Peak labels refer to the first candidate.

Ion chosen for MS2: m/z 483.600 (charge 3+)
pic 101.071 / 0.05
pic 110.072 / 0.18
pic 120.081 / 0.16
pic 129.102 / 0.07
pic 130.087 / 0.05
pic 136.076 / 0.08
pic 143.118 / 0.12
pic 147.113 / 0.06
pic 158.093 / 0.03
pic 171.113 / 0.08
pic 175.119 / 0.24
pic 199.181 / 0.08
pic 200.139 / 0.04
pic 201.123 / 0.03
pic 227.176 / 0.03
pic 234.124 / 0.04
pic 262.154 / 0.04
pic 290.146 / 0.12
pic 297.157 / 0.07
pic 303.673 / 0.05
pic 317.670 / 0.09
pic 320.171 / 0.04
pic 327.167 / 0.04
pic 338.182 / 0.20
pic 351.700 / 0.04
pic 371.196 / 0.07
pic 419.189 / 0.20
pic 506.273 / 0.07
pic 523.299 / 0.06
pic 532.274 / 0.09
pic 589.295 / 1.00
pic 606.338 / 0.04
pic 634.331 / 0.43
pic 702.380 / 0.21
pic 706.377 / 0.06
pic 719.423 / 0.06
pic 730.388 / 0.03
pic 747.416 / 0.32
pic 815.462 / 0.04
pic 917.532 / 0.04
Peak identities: 175.119: y1; 290.146: y2; 419.189: y3; 532.274: y4; 589.295: y5; 702.380: y6; 815.462: y7; 201.123: b2; 338.182: b3; 506.273: b5; 634.331: b6; 317.670: b6++; 747.416: b7; 158.093: y1-NH3; 320.171: b3-H2O; 730.388: b7-NH3; 606.338: a6; 719.423: a7; 143.118: int. LG-CO; 171.113: int. LG; 199.181: int. LL-CO; 227.176: int. LL; 297.157: int. PAQ; 101.071: imm Q; 110.072: imm H
Peptide call: SLHPAQLLGIEDR - confident
Elemental formula: C63H105N19O20
Calculated mass: 1447.7783 Da
Matched intensity: 81%
Precursor neutral mass: 1447.778 Da
Residues whose order the peaks leave open: S1-L2, P4-A5

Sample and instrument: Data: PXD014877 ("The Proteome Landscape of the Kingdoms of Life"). The proteins had been digested by trypsin. The instrument was Q Exactive, and the fragmentation method was HCD.